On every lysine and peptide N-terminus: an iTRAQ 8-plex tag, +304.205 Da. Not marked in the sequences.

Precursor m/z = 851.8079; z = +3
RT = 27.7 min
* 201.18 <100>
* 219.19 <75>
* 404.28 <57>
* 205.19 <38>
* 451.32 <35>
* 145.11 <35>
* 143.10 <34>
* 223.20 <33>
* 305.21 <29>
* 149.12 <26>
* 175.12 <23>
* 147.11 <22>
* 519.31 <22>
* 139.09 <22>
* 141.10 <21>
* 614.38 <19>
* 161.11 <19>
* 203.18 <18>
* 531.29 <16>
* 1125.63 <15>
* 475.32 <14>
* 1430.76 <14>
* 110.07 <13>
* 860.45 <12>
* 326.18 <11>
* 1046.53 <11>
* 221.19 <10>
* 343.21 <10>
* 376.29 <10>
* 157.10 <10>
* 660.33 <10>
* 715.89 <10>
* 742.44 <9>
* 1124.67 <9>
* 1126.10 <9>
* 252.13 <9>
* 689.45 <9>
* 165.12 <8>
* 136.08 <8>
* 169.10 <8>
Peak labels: 175.12 -> y1, 343.21 -> y3, 531.29 -> y5, 660.33 -> y6, 860.45 -> y8, 1046.53 -> y9, 404.28 -> b1, 475.32 -> b2, 689.45 -> b4, 326.18 -> y3-NH3, 376.29 -> a1, 305.21 -> tag ion
Sequence: VATLAEGKEWSIETSPAR
Reliability: secure, 99%
Modifications: only the fixed ones
Precursor error: -1.6 ppm
Share of listed intensity explained: 24%
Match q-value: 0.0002
Neutral mass: 2552.402 Da

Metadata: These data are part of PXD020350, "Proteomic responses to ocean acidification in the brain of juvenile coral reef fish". The sample was taken from Acanthochromis polyacanthus. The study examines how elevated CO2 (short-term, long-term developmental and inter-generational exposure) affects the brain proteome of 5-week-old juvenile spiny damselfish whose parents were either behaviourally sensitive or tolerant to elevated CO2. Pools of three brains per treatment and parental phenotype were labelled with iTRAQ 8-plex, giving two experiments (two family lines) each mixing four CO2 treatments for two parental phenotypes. Experimental condition: material: whole brain; time: juvenile, 5 weeks old; extract: protein, tryptic peptides, SCX fractionated; mixed channels: control and elevated CO2 (short-term, long-term, inter-generational) for sensitive and tolerant parental phenotypes. Proteins were digested with trypsin. Mass spectrometer used: Q Exactive HF.